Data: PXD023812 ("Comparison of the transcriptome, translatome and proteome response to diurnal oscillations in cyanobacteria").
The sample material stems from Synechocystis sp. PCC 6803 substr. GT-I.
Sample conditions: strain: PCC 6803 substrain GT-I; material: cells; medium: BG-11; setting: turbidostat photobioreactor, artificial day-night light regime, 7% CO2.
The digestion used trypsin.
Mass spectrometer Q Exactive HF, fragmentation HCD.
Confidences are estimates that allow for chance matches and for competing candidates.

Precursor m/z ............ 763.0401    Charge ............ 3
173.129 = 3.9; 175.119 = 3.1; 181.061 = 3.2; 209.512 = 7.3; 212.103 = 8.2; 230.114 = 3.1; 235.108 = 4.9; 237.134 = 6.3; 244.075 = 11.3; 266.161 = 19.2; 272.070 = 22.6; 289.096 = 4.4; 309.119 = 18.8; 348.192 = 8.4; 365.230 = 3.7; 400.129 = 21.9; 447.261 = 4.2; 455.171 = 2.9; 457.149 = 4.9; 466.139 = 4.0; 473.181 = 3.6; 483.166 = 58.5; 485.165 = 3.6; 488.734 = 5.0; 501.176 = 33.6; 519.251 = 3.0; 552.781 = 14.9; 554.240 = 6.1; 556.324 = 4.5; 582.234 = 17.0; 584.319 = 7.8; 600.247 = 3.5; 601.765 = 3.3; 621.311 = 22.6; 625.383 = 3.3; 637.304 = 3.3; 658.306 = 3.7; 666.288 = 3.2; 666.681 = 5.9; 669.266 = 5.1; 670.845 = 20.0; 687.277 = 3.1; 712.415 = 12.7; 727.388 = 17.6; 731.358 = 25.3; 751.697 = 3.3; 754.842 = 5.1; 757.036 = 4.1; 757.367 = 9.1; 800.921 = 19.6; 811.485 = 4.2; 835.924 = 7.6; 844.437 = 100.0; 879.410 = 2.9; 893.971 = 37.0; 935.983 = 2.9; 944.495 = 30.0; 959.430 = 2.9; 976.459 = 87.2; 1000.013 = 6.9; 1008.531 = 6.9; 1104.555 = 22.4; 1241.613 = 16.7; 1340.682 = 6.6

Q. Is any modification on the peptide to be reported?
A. Yes. Reportable: cyclisation to pyroglutamate on the N-terminus and carbamidomethylation on C2.

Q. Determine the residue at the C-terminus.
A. Tyrosine, written Y.

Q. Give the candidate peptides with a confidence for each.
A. [-17.0265]-QC[+57.0215]QTVSFIVHKPNQNQGRY
Certainty: 99%

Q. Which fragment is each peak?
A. y5 637.30; y7 879.41; y8 976.46; y8++ 488.73; y9 1104.56; y9++ 552.78; y10 1241.61; y10++ 621.31; y11 1340.68; y11++ 670.85; y12++ 727.39; y13++ 800.92; y14++ 844.44; y15++ 893.97; y16++ 944.50; y17++ 1008.53; b2 272.07; b3 400.13; b4 501.18; b5 600.25; b6 687.28; y8-NH3 959.43; y14-NH3++ 835.92; y16-NH3++ 935.98; y17-NH3++ 1000.01; b4-H2O 483.17; b5-H2O 582.23; b6-H2O 669.27; a2 244.08; a4 473.18; precursor-H2O+++ 757.04; precursor-NH3+++ 757.37; int(PN) 212.10; int(QT) 230.11; int(SF) 235.11; int(VH) 237.13; int(HK) 266.16; int(C[+57.0215]Q) 289.10; int(SFI) 348.19; int(VHK) 365.23; int(VSFI) 447.26